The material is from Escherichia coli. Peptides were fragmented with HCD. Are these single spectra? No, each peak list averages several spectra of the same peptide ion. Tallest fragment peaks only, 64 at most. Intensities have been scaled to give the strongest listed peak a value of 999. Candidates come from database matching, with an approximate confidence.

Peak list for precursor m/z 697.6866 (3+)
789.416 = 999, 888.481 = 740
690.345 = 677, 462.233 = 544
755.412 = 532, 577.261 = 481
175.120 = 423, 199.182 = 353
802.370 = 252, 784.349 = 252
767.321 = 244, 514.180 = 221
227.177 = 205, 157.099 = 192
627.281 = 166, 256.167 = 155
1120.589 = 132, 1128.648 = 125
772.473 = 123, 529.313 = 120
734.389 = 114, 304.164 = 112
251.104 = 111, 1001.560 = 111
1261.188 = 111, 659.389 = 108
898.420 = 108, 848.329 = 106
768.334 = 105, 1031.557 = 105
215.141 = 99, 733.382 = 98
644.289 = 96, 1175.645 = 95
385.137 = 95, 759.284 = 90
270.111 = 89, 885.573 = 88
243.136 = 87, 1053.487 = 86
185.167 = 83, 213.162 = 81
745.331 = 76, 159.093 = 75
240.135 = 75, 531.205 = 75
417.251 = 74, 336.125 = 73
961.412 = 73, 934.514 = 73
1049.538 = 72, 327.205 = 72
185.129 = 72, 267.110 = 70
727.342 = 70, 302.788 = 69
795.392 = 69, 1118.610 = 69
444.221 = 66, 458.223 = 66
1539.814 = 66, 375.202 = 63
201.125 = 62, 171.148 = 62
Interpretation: [Carboxymethyl]-QTDELTGLSSLVVLDSAER
Estimated confidence: 99%
Modified residues: carboxymethylation on the N-terminus
Elemental formula: C87H147N23O36
Intensity explained: 49%
Cleavages seen: 10 of 18
Peak labels:
- y1, 175.120
- int LV-28, 185.167
- int LS, 201.125
- int LV, 213.162
- int LT, 215.141
- int EL, 243.136
- b2-18, 270.111
- y2, 304.164
- y3, 375.202
- b3-18, 385.137
- y4-18, 444.221
- y4, 462.233
- b4-18, 514.180
- y5, 577.261
- y6, 690.345
- y7, 789.416
- y8, 888.481
- b8-18, 898.420
- y9, 1001.560
- y11, 1175.645